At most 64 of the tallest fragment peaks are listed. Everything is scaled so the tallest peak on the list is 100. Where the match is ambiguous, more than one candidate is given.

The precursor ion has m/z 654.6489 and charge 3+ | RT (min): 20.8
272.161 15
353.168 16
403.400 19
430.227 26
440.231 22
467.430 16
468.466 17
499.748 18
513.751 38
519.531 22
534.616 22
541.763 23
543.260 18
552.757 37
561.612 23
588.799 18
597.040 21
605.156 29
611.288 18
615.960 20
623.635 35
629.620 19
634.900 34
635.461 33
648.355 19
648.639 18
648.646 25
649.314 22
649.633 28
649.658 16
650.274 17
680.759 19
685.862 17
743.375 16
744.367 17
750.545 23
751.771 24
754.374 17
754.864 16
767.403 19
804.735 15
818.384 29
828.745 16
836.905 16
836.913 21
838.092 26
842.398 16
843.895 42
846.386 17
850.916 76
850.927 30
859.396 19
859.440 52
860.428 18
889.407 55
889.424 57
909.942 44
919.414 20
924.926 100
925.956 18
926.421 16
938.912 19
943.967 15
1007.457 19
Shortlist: {"IASGRPYNPSMSRPDAWG": "strong"}
Modifications: none; Monoisotopic mass: 1960.9214 Da; Precursor error: +1.8 ppm; Explained intensity: 27%; Protein: Betaine--homocysteine S-methyltransferase 1 (Bhmt, O35490); Residues: 357-374; Stretches of unproven order: G4-N8, P9-S10, M11-A16
Fragment assignments: 272.161 -> b3 | 430.227 -> b8^2 | 513.751 -> b10-NH3^2 | 648.646 -> prec-H2O^3 | 842.398 -> b16-NH3^2 | 850.916 -> b16^2 | 859.440 -> b8 | 889.407 -> y16^2 | 919.414 -> y8 | 924.926 -> y17^2 | 943.967 -> b17^2

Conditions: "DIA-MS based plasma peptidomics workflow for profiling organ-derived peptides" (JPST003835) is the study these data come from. The sample comes from Mus musculus. Sample conditions: material: liver; extract: endogenous peptide extract. The peptides were not produced by a protease digestion step. Tandem mass spectra were obtained on timsTOF HT.